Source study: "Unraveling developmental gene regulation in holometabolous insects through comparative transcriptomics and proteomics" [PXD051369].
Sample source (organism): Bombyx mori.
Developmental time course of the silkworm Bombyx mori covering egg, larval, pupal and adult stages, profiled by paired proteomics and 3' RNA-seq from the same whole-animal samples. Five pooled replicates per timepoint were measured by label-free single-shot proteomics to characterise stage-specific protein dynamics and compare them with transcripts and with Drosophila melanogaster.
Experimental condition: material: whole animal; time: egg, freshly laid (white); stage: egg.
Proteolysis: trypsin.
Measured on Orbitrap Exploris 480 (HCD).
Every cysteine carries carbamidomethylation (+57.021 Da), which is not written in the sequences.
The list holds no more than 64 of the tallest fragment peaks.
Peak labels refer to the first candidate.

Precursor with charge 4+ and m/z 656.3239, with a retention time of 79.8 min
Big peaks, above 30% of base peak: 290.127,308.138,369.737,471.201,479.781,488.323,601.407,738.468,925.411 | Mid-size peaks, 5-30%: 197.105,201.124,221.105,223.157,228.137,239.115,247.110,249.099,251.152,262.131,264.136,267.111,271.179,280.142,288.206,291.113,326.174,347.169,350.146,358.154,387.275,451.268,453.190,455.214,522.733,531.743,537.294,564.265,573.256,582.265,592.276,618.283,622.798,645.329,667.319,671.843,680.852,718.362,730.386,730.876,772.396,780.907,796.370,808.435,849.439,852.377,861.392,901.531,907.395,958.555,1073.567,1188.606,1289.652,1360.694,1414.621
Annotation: 288.206 y2; 387.275 y3; 488.323 y4; 601.407 y5; 738.468 y6; 369.737 y6²⁺; 901.531 y7; 451.268 y7²⁺; 958.555 y8; 479.781 y8²⁺; 537.294 y9²⁺; 1188.606 y10; 1289.652 y11; 645.329 y11²⁺; 1360.694 y12; 680.852 y12²⁺; 730.386 y13²⁺; 780.907 y14²⁺; 849.439 y15²⁺; 308.138 b2; 471.201 b3; 667.319 b5; 796.370 b6; 925.411 b7; 531.743 b8²⁺; 582.265 b9²⁺; 271.179 y2-NH3; 671.843 y12-H2O²⁺; 290.127 b2-H2O; 291.113 b2-NH3; 453.190 b3-H2O; 907.395 b7-H2O; 522.733 b8-H2O²⁺; 573.256 b9-H2O²⁺; 622.798 b10-H2O²⁺; 852.377 b15-H2O²⁺; 280.142 a2; 201.124 int(TV); 221.105 int(HT-H2O); 223.157 int(HL-CO); 239.115 int(HT); 249.099 int(EH-H2O); 251.152 int(HL); 267.111 int(EH); 326.174 int(PVE); 358.154 int(GYH); 455.214 int(PVEE); 592.276 int(PVEEH)
Candidates:
1. [Acetyl]-HQYPVEEHTVATDDGYHLTVLR: 0.85
Precursor error: +5.9 ppm; Protein match: Egg-specific protein (693022, Q17219); Organism: Bombyx mori; Precursor neutral mass: 2621.266 Da